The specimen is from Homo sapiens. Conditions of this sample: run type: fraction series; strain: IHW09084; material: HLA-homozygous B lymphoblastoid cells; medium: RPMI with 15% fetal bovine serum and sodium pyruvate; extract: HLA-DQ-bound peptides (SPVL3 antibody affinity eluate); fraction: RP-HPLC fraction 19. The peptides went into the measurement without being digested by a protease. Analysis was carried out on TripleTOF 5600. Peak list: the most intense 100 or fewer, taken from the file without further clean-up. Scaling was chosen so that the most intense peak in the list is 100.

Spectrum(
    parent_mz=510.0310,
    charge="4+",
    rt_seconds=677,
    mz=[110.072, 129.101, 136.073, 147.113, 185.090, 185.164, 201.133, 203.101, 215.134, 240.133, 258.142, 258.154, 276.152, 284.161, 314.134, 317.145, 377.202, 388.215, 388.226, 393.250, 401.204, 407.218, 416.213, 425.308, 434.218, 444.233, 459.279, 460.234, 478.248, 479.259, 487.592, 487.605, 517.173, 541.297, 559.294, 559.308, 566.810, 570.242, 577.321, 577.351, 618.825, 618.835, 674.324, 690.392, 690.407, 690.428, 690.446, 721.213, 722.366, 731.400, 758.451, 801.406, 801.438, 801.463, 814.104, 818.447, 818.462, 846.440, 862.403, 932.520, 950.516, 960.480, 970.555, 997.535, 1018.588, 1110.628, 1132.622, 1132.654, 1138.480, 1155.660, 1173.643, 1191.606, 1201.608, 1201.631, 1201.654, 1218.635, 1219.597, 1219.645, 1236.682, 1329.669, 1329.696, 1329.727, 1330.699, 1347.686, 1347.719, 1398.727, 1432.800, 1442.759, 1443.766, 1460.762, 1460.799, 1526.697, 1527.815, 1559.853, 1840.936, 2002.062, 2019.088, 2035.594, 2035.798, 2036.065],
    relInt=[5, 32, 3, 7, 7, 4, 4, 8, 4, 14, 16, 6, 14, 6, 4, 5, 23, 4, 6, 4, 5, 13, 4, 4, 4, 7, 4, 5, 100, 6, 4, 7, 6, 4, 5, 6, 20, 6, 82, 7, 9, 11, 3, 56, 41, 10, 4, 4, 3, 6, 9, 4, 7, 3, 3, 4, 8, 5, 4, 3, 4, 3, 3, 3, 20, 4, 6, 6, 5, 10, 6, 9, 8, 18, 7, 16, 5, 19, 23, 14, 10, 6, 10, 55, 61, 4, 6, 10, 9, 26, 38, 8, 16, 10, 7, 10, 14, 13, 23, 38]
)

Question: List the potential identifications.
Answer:
1. GTKTTIRLM(+15.99)NSQLVTTEK (99%)

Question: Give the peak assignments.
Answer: 129.101 y1-H2O+; 147.113 y1+; 185.090 int TT-H2O; 203.101 int TT; 258.142 y2-H2O+; 276.152 y2+; 377.202 y3+; 388.215 b4+; 407.218 b11+++; 460.234 y4-H2O+; 478.248 y4+; 479.259 y12+++; 487.605 b13+++; 559.308 y5-H2O+; 566.810 b10++; 577.321 y5+; 690.407 y6+; 758.451 b7+; 801.438 y7-NH3+; 818.462 y7+; 1018.588 b9+; 1132.622 b10+; 1201.631 b11-H2O+; 1219.645 b11+; 1329.696 b12-H2O+; 1330.699 b12-H2O+ iso1; 1347.719 b12+; 1432.800 a13+; 1442.759 b13-H2O+; 1443.766 b13-H2O+ iso1; 1460.799 b13+; 1559.853 b14+

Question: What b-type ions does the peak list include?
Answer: b4, b7, b9, b10, b11, b12, b13 and b14.

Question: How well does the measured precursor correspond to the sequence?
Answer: Since the calculated m/z is 510.0307, the error works out to +0.6 ppm.

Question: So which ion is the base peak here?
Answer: m/z: 478.248 | Ion: y4+ | Description: the last 4 residues (TTEK), charge 1+

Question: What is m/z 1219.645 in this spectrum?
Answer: The m/z 1219.645 peak is b11+, meaning the first 11 residues (GTKTTIRLMNS), charge 1+.